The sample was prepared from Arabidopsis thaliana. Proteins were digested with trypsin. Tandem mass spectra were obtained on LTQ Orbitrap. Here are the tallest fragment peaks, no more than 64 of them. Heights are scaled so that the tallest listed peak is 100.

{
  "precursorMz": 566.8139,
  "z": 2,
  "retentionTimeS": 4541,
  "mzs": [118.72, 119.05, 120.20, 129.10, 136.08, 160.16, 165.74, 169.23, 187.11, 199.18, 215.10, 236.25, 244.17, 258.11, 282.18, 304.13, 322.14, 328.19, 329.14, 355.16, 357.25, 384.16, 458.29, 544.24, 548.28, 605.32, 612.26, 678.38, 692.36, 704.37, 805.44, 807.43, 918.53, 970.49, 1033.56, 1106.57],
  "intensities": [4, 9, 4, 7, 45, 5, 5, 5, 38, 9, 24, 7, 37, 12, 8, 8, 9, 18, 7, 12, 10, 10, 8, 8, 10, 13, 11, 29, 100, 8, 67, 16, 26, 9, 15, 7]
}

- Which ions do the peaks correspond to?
  y5 605.32 | y6 692.36 | y7 805.44 | y8 918.53 | y9 1033.56 | b2 215.10 | b3 328.19 | a2 187.11

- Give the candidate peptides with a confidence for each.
  #1 VDILSSELTR, probability 99%

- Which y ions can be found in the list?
  y5, y6, y7, y8 and y9.

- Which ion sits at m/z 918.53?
  Peak m/z 918.53 -> y8: the last 8 residues (ILSSELTR), charge 1+.